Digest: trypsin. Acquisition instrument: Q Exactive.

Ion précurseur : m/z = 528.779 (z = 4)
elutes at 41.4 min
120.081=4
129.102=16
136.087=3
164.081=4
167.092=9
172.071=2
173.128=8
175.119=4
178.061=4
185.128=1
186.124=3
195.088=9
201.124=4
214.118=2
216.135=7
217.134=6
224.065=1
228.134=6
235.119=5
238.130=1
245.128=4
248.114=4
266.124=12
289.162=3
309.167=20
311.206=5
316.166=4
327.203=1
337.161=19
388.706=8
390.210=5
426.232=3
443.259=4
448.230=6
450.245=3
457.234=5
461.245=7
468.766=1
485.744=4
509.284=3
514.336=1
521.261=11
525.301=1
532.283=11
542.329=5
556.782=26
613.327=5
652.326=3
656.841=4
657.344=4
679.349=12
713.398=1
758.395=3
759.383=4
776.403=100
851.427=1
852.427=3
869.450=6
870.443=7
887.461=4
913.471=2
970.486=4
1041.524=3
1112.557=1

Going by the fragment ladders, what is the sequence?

The precursor, m/z 528.779 with charge state 4+, has neutral mass 2111.087 Da.

Reading from the C-terminal end, the y series starts at water plus a proton (19.018):
y1 175.119: +156.101 = R
y? 289.162: +114.043 = perhaps N, or G + G
y? 390.210: +101.048 = T
y? 461.245: +71.035 = A
y? 532.283: +71.038 = A
y? 679.349: +147.066 = F
y? 776.403: +97.054 = P
y? 913.471: +137.068 = H
y? 970.486: +57.015 = G
y? 1041.524: +71.038 = A
y? 1112.557: +71.033 = A
Final y -> MH+: 999.54 = residues left unassigned

Start at 1.007 (a proton) and follow the b series from the N-terminus:
b2 216.135: +215.128 = tentatively K + S, order unknown
b4 443.259: +227.124 = tentatively A + R, or L/I + N, or Q + V, order unknown
b5 542.329: +99.070 = V
b7 713.398: +171.069 = tentatively G + N, order unknown
b9 887.461: +174.063 = perhaps S + S

The complement of y 1112.557 lies 113.08 from b 887.461: L/I

From these steps alone: [215.128 Da][227.124 Da]V[171.069 Da][174.063 Da]LAAGHPFAAT[114.043 Da]R. L = Leu or Ile.

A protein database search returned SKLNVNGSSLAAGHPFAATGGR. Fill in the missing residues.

SK accounts for the 215.128 gap (calc. 215.127).
LN accounts for the 227.124 gap (calc. 227.127).
NG accounts for the 171.069 gap (calc. 171.064).
SS accounts for the 174.063 gap (calc. 174.064).
GG accounts for the 114.043 gap (calc. 114.043).
Total: 2111.087 Da calculated, 2111.087 Da from the precursor.

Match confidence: 99%
Peaks accounted for: 175.119 [y1]; 289.162 [y3]; 390.210 [y4]; 461.245 [y5]; 532.283 [y6]; 679.349 [y7]; 776.403 [y8]; 388.706 [y8++]; 913.471 [y9]; 457.234 [y9++]; 970.486 [y10]; 485.744 [y10++]; 1041.524 [y11]; 521.261 [y11++]; 1112.557 [y12]; 556.782 [y12++]; 613.327 [y13++]; 656.841 [y14++]; 216.135 [b2]; 443.259 [b4]; 542.329 [b5]; 713.398 [b7]; 887.461 [b9]; 758.395 [y8-H2O]; 759.383 [y8-NH3]; 448.230 [y9-H2O++]; 311.206 [b3-H2O]; 426.232 [b4-NH3]; 525.301 [b5-NH3]; 869.450 [b9-H2O]; 870.443 [b9-NH3]; 514.336 [a5]; 167.092 [internal GH-CO]; 172.071 [internal NG]; 173.128 [internal SL-CO]; 185.128 [internal LA]; 186.124 [internal NV-CO]; 195.088 [internal GH]; 201.124 [internal SL]; 214.118 [internal NV]; 217.134 [internal PF-CO]; 228.134 [internal LN]; 235.119 [internal HP]; 245.128 [internal PF]; 266.124 [internal AGH]; 316.166 [internal PFA]; 327.203 [internal LNV]; 337.161 [internal AAGH]; 120.081 [imm(F)]; 657.344 [y14++ iso1]